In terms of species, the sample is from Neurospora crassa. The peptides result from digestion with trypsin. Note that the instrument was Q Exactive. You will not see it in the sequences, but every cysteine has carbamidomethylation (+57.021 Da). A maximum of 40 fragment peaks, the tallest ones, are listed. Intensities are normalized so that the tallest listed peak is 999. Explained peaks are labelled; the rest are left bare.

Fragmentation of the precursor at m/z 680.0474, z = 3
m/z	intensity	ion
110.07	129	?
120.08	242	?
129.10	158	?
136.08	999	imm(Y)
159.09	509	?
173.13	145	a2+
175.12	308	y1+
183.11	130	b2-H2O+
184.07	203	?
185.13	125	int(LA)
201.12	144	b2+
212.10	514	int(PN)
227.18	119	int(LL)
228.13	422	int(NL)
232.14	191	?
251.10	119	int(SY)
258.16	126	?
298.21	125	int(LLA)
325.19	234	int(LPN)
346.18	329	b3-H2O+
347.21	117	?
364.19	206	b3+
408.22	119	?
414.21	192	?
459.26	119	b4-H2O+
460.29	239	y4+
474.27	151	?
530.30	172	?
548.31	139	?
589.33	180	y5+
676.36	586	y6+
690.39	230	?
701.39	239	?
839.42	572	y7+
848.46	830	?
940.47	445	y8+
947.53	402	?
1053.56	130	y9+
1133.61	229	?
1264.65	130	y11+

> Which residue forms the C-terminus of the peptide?
Arginine, R.

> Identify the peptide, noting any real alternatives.
LSYLLALPNLTYSEITAR
How sure: high

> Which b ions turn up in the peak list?
b2 and b3.

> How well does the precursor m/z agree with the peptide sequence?
From the calculated m/z, 680.0455, an error of +2.8 ppm follows.